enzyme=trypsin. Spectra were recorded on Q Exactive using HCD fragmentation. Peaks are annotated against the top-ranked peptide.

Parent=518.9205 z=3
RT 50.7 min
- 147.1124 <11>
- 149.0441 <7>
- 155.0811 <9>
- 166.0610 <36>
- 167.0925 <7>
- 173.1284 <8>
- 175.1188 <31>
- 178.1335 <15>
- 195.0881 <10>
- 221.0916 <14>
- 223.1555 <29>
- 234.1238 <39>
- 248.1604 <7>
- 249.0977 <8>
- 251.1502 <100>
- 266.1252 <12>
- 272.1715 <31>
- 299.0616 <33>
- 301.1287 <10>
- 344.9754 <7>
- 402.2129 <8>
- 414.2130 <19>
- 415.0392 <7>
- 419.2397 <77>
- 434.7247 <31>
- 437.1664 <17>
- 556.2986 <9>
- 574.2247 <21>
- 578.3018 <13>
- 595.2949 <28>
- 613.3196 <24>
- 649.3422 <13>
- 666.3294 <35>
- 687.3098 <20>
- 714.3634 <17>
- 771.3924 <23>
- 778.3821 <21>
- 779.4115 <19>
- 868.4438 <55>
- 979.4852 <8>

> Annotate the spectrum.
internal PG at 155.0811, internal GH-28 at 167.0925, y1 at 175.1188, internal GH at 195.0881, internal YG at 221.0916, a2 at 223.1555, b2 at 251.1502, internal HY at 301.1287, y3-17 at 402.2129, b3 at 414.2130, y3 at 419.2397, y8^2 at 434.7247, internal YGTD at 437.1664, y4 at 556.2986, y5 at 613.3196, b6 at 687.3098, y6 at 714.3634, y7 at 771.3924, y8 at 868.4438

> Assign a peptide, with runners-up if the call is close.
{"LHYGTDPGTGHPFR": "99%"}
Further peaks fit a co-eluting peptide: HQALQAEIAGHEPR, charge 3, m/z 519.61; its peaks: b2 at 266.1252, y2 at 272.1715, b5 at 578.3018, y5 at 595.2949, b6 at 649.3422, y6 at 666.3294, b7 at 778.3821, y7 at 779.4115